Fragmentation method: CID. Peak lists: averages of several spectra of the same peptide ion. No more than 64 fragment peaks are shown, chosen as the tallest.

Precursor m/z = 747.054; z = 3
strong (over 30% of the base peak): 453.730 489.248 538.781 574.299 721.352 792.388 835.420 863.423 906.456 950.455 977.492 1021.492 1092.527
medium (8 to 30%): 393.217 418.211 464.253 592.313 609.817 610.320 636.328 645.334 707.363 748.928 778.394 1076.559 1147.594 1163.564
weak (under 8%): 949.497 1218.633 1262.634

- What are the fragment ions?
  - 464.253: y4
- 592.313: y5 +Q
- 721.352: y6 +E
- 792.388: y7 +A
- 863.423: y8 +A
- 950.455: y9 +S
- 1021.492: y10 +A
- 1092.527: y11 +A
- 1163.564: y12 +A
- 1262.634: y13 +V
- 636.328: b7
- 707.363: b8 +A
- 778.394: b9 +A
- 835.420: b10 +G
- 906.456: b11 +A
- 977.492: b12 +A
- 1076.559: b13 +V
- 1147.594: b14 +A
- 1218.633: b15 +A
- 949.497: a12

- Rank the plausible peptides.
  PPTPTAAAAGAAVAAASAAEQAAFR (very strong, 99%)

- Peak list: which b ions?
  b7, b8, b9, b10, b11, b12, b13, b14 and b15.

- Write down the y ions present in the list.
  y4, y5, y6, y7, y8, y9, y10, y11, y12 and y13.